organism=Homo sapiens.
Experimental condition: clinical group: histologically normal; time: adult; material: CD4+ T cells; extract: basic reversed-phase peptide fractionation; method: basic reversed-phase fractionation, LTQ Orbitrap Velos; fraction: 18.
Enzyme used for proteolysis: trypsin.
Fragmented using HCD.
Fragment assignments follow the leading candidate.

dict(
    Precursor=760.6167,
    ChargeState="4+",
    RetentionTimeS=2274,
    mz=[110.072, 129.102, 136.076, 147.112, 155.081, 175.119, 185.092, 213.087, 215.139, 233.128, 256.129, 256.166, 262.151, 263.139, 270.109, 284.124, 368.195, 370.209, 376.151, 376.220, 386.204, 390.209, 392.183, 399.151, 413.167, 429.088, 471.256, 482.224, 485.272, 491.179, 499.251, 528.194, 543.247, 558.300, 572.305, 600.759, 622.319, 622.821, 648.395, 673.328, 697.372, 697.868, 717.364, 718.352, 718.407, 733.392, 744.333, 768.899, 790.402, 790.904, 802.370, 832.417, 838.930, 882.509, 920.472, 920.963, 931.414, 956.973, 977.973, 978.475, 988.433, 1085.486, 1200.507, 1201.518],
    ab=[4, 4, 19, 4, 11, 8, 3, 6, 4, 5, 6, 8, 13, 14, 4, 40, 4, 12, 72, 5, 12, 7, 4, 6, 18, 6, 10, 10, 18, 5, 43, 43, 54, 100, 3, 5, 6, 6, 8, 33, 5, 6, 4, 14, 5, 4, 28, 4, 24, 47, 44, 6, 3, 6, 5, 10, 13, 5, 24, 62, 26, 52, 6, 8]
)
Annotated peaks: y1 +R 175.119, y2 +S 262.151, y3 +Q 390.209, y5 +PA 558.300, y6 +D 673.328, y7 +E 802.370, y8 +E 931.414, y9 +G 988.433, y10 +P 1085.486, y10^2+ 543.247, y11 +D 1200.507, y11^2+ 600.759, b2 +(carb)-VL 256.166, b5 +VHR 648.395, b7 +PH 882.509, b12^2+ 697.372, b14^2+ +AD 790.402, b15^2+ +P 838.930, b17^2+ +YD 977.973, GP internal 155.081, DP-CO internal 185.092, DP internal 213.087, DPG internal 270.109, GPE internal 284.124, DPY internal 376.151, DADP internal 399.151, PGEE internal 413.167, DPYD internal 491.179, PGEED internal 528.194, imm(H) 110.072, imm(Y) 136.076, b12^2+ 13C 697.868, y11 13C 1201.518
Suggested sequence: (carb)-VLVHRPHGPELDADPYDPGEEDPAQSR
Posterior probability: 99%
Molecular formula: C130H195N39O46
Calculated monoisotopic mass: 3038.4118 Da
Precursor error: +8.5 ppm
Share of listed intensity explained: 65%
Backbone bonds with an ion: 16 of 26
Species: Homo sapiens
Stretches of unproven order: V1-L2, V3-R5, P6-H7, G8-D12, A13-D14, P23-A24